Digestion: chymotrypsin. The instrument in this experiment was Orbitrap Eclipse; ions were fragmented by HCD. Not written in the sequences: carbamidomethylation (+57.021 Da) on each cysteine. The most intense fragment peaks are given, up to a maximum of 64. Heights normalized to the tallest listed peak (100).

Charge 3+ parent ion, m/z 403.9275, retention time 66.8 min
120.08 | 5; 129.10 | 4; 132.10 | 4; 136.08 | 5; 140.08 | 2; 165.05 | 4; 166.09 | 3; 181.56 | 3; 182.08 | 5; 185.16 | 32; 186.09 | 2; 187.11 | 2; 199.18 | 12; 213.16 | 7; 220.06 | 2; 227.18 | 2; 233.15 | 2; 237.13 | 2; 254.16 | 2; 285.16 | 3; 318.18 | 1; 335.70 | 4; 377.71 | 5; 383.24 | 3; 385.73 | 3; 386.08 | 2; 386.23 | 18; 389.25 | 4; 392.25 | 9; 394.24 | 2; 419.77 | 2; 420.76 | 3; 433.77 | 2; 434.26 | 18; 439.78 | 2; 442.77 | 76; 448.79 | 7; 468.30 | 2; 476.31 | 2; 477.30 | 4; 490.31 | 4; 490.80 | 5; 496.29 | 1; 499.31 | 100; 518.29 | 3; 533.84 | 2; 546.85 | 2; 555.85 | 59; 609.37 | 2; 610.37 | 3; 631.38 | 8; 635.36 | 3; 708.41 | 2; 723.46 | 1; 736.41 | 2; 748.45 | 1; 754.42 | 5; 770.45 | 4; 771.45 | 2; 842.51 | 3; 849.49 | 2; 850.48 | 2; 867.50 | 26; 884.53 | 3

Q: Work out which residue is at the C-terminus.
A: Leucine or isoleucine, i.e. L/I.

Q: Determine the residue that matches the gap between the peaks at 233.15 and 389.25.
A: With a residue mass of 156.10, arginine (R) matches the gap of 156.10.

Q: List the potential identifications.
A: VIIPRIERTL [0.99]

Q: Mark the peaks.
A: 499.31 y8++; 442.77 y7++; 555.85 y9++; 185.16 a2+; 867.50 y7-NH3+; 434.26 y7-NH3++; 199.18 int. II-CO; 631.38 y5+; 213.16 b2+; 490.80 y8-NH3++; 389.25 y3+; 770.45 y6-NH3+; 132.10 y1+; 490.31 y8-H2O++; 884.53 y7+; 518.29 y4+; 385.73 y6-NH3++; 227.18 int. II; 233.15 y2+; 433.77 y7-H2O++; 254.16 int. PR; 394.24 y6++; 546.85 y9-H2O++; 496.29 int. PRIE

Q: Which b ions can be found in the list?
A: b2.

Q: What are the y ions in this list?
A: y1, y2, y3, y4, y5, y6, y7, y8 and y9.

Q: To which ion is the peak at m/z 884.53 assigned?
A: Peak at m/z 884.53, assigned y7+: the last 7 residues (PRIERTL), charge 1+.

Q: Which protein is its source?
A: V-type proton ATPase subunit D (ATP6V1D, Q9Y5K8), residues 175 to 184.